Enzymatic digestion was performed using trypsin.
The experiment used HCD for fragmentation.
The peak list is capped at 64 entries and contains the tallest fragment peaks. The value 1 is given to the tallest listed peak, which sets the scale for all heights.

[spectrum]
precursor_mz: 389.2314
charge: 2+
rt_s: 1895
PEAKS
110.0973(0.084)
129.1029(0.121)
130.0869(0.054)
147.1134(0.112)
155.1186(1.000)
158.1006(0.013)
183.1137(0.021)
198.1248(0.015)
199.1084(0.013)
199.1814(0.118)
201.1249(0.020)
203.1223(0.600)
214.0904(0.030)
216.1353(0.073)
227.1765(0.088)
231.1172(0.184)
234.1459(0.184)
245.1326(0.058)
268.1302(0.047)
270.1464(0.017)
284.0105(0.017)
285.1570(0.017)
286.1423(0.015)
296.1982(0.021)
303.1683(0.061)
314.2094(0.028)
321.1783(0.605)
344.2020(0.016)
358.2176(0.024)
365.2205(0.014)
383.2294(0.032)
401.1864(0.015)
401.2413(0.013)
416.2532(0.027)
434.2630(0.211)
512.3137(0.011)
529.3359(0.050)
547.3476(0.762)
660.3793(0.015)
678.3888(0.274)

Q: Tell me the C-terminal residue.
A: Lysine [K].

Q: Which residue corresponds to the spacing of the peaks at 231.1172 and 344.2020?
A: The interval measures 113.0848 and matches leucine or isoleucine (L/I), residue mass 113.0841.

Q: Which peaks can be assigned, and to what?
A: 147.1134 = y1, 234.1459 = y2, 321.1783 = y3, 434.2630 = y4, 547.3476 = y5, 678.3888 = y6, 231.1172 = b2, 344.2020 = b3, 129.1029 = y1-18, 130.0869 = y1-17, 216.1353 = y2-18, 303.1683 = y3-18, 416.2532 = y4-18, 529.3359 = y5-18, 660.3793 = y6-18, 203.1223 = a2, 183.1137 = internal-IS-18, 199.1814 = internal-LI-28, 201.1249 = internal-IS, 227.1765 = internal-LI, 245.1326 = internal-ML, 296.1982 = internal-LIS-18, 314.2094 = internal-LIS, 358.2176 = internal-MLI, 401.2413 = internal-LISS

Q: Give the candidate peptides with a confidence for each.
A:
1. VMLISSK: confident

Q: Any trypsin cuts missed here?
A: No missed cleavages.

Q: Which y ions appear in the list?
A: y1, y2, y3, y4, y5 and y6.

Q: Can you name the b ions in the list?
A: b2 and b3.

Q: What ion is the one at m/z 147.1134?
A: The signal at m/z 147.1134 is annotated y1: the last residue (K), charge 1+.